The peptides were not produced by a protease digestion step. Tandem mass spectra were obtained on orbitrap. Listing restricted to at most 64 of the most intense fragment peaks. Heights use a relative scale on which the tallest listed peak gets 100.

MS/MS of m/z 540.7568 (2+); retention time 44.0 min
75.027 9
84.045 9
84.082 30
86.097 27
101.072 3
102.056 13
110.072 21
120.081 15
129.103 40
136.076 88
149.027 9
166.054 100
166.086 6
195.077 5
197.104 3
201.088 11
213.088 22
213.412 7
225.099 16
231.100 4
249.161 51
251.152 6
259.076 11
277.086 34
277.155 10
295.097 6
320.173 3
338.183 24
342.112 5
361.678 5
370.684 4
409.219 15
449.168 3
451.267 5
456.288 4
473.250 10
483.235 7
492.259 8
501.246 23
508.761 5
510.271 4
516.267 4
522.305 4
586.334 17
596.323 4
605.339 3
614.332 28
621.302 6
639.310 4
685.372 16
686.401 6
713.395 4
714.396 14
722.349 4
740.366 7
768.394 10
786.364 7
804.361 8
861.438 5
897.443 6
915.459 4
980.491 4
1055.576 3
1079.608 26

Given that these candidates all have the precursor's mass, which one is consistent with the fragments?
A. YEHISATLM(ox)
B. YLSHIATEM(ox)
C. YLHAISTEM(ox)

Which one? B, YLSHIATEM(ox). Per candidate, the matched b and y ions number 2 for A, 8 for B and 6 for C.

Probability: 0.99
Peak assignments:
m/z 166.05: y1 +M(ox)
m/z 295.10: y2 +E
m/z 804.36: y7
m/z 277.16: b2 +YL
m/z 501.25: b4 +SH
m/z 614.33: b5 +I
m/z 685.37: b6 +A
m/z 915.46: b8 +TE
m/z 231.10: y2-CH4SO
m/z 277.09: y2-H2O
m/z 449.17: y4-H2O
m/z 516.27: y5-CH4SO
m/z 483.24: b4-H2O
m/z 596.32: b5-H2O
m/z 897.44: b8-H2O
m/z 249.16: a2
m/z 473.25: a4
m/z 586.33: a5
m/z 508.76: prec-CH4SO++
m/z 197.10: SH-CO internal
m/z 225.10: SH internal
m/z 251.15: HI internal
m/z 320.17: LSH-H2O internal
m/z 338.18: LSH internal
m/z 409.22: SHIA internal
m/z 451.27: LSHI internal
m/z 84.05: immonium E-H2O
m/z 86.10: immonium L/I
m/z 102.06: immonium E
m/z 110.07: immonium H
m/z 136.08: immonium Y